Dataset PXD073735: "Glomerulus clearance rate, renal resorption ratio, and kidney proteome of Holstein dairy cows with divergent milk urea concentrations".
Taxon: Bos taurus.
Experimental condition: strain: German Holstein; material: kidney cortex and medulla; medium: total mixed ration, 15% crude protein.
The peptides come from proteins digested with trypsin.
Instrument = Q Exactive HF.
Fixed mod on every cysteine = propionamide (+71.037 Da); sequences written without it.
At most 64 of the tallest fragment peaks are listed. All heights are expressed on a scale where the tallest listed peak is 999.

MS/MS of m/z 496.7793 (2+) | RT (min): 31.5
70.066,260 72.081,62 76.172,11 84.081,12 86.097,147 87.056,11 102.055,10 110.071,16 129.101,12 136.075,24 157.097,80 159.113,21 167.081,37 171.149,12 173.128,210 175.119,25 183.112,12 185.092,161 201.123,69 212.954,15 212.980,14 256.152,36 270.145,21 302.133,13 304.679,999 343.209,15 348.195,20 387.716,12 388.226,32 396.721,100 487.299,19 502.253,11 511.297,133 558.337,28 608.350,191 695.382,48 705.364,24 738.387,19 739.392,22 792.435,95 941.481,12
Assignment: SLPSPPAPAR
Conf.: confident
Other contenders: none found
Modified residues: none | Chemical formula: C44H73N13O13 | Theoretical neutral mass: 991.5451 Da | Precursor error: -1.0 ppm | Bond coverage: 6 of 9 | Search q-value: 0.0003 | Precursor neutral mass: 991.544 Da
Peaks accounted for: 70.066: Imm-P; 86.097: Imm-L/I; 157.097: int. PS-CO; 167.081: int. PS-H2O; 173.128: a2; 175.119: y1; 183.112: b2-H2O; 185.092: int. PS; 201.123: b2; 256.152: y5++; 304.679: y6++; 343.209: y3; 348.195: y7++; 387.716: y8-H2O++; 396.721: y8++; 511.297: y5; 608.350: y6; 695.382: y7; 792.435: y8